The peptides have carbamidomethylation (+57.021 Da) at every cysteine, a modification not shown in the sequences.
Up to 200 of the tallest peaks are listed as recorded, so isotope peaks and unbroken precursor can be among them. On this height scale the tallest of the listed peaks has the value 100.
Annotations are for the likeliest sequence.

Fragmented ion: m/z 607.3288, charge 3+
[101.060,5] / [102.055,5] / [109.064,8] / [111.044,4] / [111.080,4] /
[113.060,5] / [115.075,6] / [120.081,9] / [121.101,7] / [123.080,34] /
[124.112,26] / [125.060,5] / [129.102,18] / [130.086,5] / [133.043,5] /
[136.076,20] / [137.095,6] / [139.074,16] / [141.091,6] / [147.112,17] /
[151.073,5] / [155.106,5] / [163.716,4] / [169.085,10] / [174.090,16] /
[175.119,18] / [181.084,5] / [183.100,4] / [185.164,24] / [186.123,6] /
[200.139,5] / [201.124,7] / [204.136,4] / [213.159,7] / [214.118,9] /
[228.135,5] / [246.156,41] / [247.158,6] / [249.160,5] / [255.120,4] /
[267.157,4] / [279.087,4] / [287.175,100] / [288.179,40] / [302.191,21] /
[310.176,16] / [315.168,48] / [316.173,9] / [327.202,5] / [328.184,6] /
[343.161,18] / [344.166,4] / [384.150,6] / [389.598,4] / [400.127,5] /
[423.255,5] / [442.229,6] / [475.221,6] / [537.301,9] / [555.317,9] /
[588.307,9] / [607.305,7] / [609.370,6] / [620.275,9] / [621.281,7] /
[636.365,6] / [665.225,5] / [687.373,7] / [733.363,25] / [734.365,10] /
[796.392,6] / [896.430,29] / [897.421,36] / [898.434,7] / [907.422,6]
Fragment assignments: y(1) 147.112, y(2) 310.176, y(3) 423.255, y(4) 537.301, y(5) 636.365, y(6) 796.392, b(2) 213.159, b(3) 328.184, b(5) 555.317, y(1)-H2O 129.102, y(1)-NH3 130.086, y(7)-NH3 907.422, a(2) 185.164, E immonium 102.055, C(cam) immonium 133.043, Y immonium 136.076
Putative IDs:
* LVDLNVIEQCVNLYK (90%)
PTMs: only the fixed ones; Elemental formula: C81H134N20O25S; Calculated monoisotopic mass: 1818.9550 Da; Mass error: +5.3 ppm; Backbone bonds with an ion: 9 of 14; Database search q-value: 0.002; Protein: Carbonic anhydrase (CA, Q945G8); Taxon: Phaeodactylum tricornutum; Observed mass: 1818.965 Da; Stretches of unproven order: L1-V2, L4-N5, V6-Q9

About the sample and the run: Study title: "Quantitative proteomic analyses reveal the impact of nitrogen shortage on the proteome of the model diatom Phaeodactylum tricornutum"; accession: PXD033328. The sample was obtained from Phaeodactylum tricornutum. Sample conditions: strain: Pt1 CCMP2561; material: cells; time: 7 days. The digestion used trypsin. Instrument: Q Exactive HF, HCD.